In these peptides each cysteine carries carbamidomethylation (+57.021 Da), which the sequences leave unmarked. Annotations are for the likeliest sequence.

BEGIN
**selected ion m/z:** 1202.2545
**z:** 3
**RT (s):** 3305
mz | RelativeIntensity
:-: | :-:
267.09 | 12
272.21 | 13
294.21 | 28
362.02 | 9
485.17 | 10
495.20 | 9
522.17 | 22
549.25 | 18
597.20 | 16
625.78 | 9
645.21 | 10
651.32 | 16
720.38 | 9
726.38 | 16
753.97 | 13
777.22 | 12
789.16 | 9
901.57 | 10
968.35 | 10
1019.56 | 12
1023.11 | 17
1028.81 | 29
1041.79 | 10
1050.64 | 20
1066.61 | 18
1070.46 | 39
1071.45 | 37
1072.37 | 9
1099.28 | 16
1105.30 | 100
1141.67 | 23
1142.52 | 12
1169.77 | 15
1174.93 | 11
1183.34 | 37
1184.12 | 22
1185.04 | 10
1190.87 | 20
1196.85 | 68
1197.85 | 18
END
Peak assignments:
* 1070.46 = y9
* 1183.34 = b20 2+
* 1028.81 = b27 3+
* 294.21 = y2
* 1141.67 = y10
* 522.17 = y4
* 549.25 = b9 2+
* 651.32 = y5
* 597.20 = b5
* 726.38 = b6
* 272.21 = b2
* 753.97 = y13 2+
* 1142.52 = y10 M+1
* 901.57 = y16 2+
* 968.35 = b8
* 789.16 = b20 3+
Possible identities:
- RDIVLELEEMGFEIEASHHEVAPGQHEIDFK - probable, 90%
Modified residues: none | Elemental formula: C159H242N42O52S | Theoretical neutral mass: 3603.7304 Da | Mass error: +3.1 ppm | Share of listed intensity explained: 39% | Bond coverage: 13 of 30 | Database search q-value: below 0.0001 | Protein match: Glutamine synthetase (glnA, P12425) | Protein positions: 170-200 | Precursor neutral mass: 3603.742 Da

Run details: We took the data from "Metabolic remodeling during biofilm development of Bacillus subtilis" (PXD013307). Organism(s): Bacillus subtilis subsp. subtilis NCIB 3610 = ATCC 6051 = DSM 10. The sample: strain: NCIB 3610; material: pellicle biofilm cells; time: 28 h. Protease used: trypsin. For these spectra the fragmentation method was HCD. Fragments were measured at unit resolution, so match them within 0.5 m/z.